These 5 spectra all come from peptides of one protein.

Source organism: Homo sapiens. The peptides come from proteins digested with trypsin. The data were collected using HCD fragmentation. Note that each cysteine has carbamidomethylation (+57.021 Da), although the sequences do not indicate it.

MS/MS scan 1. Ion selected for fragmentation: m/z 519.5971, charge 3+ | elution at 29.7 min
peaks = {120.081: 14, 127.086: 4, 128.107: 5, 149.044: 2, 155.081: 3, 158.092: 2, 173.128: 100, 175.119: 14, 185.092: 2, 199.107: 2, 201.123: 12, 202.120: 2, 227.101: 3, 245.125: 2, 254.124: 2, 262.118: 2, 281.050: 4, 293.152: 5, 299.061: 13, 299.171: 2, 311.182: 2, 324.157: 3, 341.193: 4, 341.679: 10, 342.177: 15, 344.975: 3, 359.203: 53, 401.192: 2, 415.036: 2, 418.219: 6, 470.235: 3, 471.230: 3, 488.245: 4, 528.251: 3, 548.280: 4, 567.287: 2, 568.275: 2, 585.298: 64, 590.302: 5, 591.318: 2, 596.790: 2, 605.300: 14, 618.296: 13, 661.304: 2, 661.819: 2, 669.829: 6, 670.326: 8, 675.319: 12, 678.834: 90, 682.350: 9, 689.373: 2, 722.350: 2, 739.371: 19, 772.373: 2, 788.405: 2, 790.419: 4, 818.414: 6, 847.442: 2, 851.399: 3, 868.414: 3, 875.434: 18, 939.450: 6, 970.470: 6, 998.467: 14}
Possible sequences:
1. SLFNRAEGPPEPSR, 99%
Fragment annotation: 120.081 = imm(F), 127.086 = int. GP-CO, 155.081 = int. GP, 158.092 = y1-NH3, 173.128 = a2, 175.119 = y1, 185.092 = int. PS, 199.107 = int. PE-CO, 201.123 = b2, 227.101 = int. PE, 245.125 = y2-NH3, 262.118 = int. FN, 293.152 = y5^2, 324.157 = int. PPE, 341.193 = y3-H2O, 341.679 = y6^2, 342.177 = y3-NH3, 359.203 = y3, 418.219 = int. FNR, 470.235 = y4-H2O, 471.230 = int. NRAE, 488.245 = y4, 548.280 = y10^2, 567.287 = y5-H2O, 568.275 = y5-NH3, 585.298 = y5, 596.790 = y11-NH3^2, 605.300 = y11^2, 669.829 = y12-H2O^2, 670.326 = y12-NH3^2, 678.834 = y12^2, 682.350 = y6, 689.373 = b6, 722.350 = y7-NH3, 739.371 = y7, 790.419 = a7, 818.414 = b7, 847.442 = a8, 868.414 = y8, 875.434 = b8, 939.450 = y9

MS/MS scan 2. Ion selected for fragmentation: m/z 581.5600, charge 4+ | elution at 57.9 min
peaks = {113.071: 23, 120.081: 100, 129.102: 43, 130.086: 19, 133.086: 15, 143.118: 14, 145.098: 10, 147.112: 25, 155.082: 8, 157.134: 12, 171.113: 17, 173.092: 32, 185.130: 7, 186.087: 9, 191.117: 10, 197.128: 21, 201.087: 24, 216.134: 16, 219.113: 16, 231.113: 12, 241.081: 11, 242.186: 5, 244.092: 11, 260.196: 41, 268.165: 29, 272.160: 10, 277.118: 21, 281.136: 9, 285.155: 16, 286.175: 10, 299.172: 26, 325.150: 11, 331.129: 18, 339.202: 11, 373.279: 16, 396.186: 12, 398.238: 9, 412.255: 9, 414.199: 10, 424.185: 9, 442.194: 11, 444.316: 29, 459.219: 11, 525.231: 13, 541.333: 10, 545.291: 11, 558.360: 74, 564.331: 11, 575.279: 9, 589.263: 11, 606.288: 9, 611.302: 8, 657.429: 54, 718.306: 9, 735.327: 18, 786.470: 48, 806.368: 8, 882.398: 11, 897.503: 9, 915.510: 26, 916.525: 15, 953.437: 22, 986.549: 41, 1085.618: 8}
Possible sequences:
1. SKDQFEFALTAVAEEVNAILK, 99%
Fragment annotation: 120.081 = imm(F), 129.102 = y1-H2O, 130.086 = y1-NH3, 143.118 = int. AV-CO, 145.098 = int. TA-CO, 147.112 = y1, 155.082 = int. TA-H2O, 157.134 = int. AL-CO, 171.113 = int. AV, 173.092 = int. TA, 185.130 = int. AL, 186.087 = int. NA, 191.117 = int. FA-CO, 201.087 = int. AE, 216.134 = b2, 219.113 = int. FA, 242.186 = y2-H2O, 244.092 = int. DQ, 260.196 = y2, 268.165 = int. ALT-H2O, 272.160 = int. TAV, 277.118 = int. FE, 285.155 = int. VNA, 286.175 = int. ALT, 299.172 = int. NAI, 373.279 = y3, 398.238 = int. VNAI, 412.255 = int. NAIL, 414.199 = int. EVNA, 424.185 = int. FEF, 442.194 = b4-NH3, 444.316 = y4, 459.219 = b4, 541.333 = y5-NH3, 558.360 = y5, 575.279 = b10-H2O^2, 589.263 = b5-NH3, 606.288 = b5, 657.429 = y6, 718.306 = b6-NH3, 735.327 = b6, 786.470 = y7, 882.398 = b7, 897.503 = y8-H2O, 915.510 = y8, 953.437 = b8, 986.549 = y9, 1085.618 = y10

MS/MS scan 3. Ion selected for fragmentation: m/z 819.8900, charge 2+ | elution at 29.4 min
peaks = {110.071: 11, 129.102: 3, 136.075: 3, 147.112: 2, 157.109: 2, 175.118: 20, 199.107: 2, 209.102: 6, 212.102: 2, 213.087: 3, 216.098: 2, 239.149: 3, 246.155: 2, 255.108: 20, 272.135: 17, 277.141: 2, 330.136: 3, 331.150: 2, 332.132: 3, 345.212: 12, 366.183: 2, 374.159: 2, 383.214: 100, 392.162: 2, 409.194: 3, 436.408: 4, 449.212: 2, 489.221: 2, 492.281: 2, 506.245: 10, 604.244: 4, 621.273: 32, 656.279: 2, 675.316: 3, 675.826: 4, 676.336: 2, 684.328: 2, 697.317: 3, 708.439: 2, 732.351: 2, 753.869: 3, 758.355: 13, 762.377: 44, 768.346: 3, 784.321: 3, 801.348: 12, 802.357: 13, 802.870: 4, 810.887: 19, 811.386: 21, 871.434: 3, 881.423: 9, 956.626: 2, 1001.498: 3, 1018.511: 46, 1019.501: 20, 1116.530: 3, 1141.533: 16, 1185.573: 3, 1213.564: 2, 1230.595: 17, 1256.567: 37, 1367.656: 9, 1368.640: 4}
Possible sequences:
1. N[Deamidated]RHPDFLPYDHAR, 99%
Fragment annotation: 110.071 = imm(H), 136.075 = imm(Y), 157.109 = y1-H2O, 175.118 = y1, 209.102 = int. HA, 213.087 = int. PD, 246.155 = y2, 255.108 = b2-NH3, 272.135 = b2, 366.183 = y3-NH3, 383.214 = y3, 392.162 = b3-NH3, 409.194 = b3, 489.221 = b4-NH3, 506.245 = b4, 604.244 = b5-NH3, 621.273 = b5, 675.316 = y11-H2O^2, 684.328 = y11^2, 697.317 = b11^2, 753.869 = y12-NH3^2, 758.355 = y6, 762.377 = y12^2, 768.346 = b6, 810.887 = prec-H2O^2, 811.386 = prec-NH3^2, 871.434 = y7, 881.423 = b7, 1018.511 = y8, 1141.533 = b9, 1213.564 = y10-NH3, 1230.595 = y10, 1256.567 = b10, 1367.656 = y11

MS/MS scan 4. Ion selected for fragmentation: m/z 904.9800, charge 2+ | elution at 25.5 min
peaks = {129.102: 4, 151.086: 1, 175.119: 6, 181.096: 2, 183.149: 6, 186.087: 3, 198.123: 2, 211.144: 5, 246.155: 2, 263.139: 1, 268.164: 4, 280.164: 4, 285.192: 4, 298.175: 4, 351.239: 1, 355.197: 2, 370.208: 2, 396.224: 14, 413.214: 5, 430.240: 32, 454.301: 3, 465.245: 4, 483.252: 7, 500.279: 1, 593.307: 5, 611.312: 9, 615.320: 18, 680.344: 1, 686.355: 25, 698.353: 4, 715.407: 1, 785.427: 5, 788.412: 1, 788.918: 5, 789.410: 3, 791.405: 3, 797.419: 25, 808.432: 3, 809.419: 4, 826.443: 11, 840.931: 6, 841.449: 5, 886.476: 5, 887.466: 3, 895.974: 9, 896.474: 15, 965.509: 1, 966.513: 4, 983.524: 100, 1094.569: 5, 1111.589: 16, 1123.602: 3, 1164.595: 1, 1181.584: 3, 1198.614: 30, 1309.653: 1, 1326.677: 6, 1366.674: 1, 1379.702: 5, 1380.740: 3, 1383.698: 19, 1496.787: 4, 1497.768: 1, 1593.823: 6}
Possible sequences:
1. KSPLGQSQPTVAGQPSAR, 99%
Fragment annotation: 175.119 = y1, 183.149 = int. PL-CO, 186.087 = int. GQ, 198.123 = b2-H2O, 211.144 = int. PL, 246.155 = y2, 268.164 = int. PLG, 280.164 = int. SPL-H2O, 285.192 = a3, 298.175 = int. SPL, 355.197 = int. SPLG, 396.224 = int. PLGQ, 413.214 = y4-NH3, 430.240 = y4, 483.252 = int. PLGQS, 611.312 = int. PLGQSQ, 615.320 = y6, 686.355 = y7, 785.427 = y8, 788.412 = y16-H2O^2, 797.419 = y16^2, 808.432 = b8-H2O, 809.419 = b8-NH3, 826.443 = b8, 840.931 = y17^2, 886.476 = y9, 895.974 = prec-H2O^2, 896.474 = prec-NH3^2, 965.509 = y10-H2O, 983.524 = y10, 1094.569 = y11-NH3, 1111.589 = y11, 1123.602 = b11, 1181.584 = y12-NH3, 1198.614 = y12, 1309.653 = y13-NH3, 1326.677 = y13, 1366.674 = y14-NH3, 1383.698 = y14, 1496.787 = y15, 1593.823 = y16

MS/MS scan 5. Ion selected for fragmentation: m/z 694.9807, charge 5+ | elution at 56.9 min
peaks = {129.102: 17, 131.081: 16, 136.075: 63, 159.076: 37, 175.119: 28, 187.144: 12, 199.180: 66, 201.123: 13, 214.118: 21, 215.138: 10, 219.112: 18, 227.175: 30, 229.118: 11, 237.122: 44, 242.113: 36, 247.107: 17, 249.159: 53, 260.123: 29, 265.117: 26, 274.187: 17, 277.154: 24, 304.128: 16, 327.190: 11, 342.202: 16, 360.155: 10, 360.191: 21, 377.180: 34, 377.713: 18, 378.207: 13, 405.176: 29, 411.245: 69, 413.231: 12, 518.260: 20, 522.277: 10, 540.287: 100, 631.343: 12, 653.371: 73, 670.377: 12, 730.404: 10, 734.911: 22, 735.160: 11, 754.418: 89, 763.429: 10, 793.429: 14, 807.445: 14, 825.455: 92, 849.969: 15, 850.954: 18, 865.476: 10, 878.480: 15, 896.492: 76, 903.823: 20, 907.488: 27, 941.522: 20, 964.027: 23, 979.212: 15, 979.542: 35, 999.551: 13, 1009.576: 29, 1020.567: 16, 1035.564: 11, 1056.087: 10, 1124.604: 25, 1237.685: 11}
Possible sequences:
1. TGTYILIDMVLNRMAKGVKEIDIAATLEHVR, 99%
Fragment annotation: 131.081 = a2, 136.075 = imm(Y), 159.076 = b2, 175.119 = y1, 187.144 = int. TL-CO, 199.180 = int. IL-CO, 201.123 = int. ID-CO, 215.138 = int. TL, 227.175 = int. IL, 229.118 = int. ID, 237.122 = int. TY-CO, 242.113 = b3-H2O, 247.107 = int. TY-H2O, 249.159 = int. YI-CO, 260.123 = b3, 265.117 = int. TY, 274.187 = y2, 277.154 = int. YI, 327.190 = y5^2, 342.202 = int. LID, 377.713 = y6^2, 405.176 = b4-H2O, 411.245 = y3, 413.231 = y7^2, 518.260 = b5-H2O, 522.277 = y4-H2O, 540.287 = y4, 631.343 = b6-H2O, 653.371 = y5, 754.418 = y6, 807.445 = y7-H2O, 825.455 = y7, 865.476 = y23^3, 878.480 = y8-H2O, 896.492 = y8, 903.823 = y24^3, 941.522 = y25^3, 979.212 = y26^3, 979.542 = y26^3 iso1, 1009.576 = y9, 1124.604 = y10, 1237.685 = y11

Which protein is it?
Receptor-type tyrosine-protein phosphatase-like N (PTPRN, Q16849).

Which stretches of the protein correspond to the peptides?
KSPLGQSQPTVAGQPSAR (448-465), SLFNRAEGPPEPSR (640-653), NRHPDFLPYDHAR (738-750), TGTYILIDMVLNRMAKGVKEIDIAATLEHVR (916-946), SKDQFEFALTAVAEEVNAILK (955-975).

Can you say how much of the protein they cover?
In residues: 97 of 979, or 10%.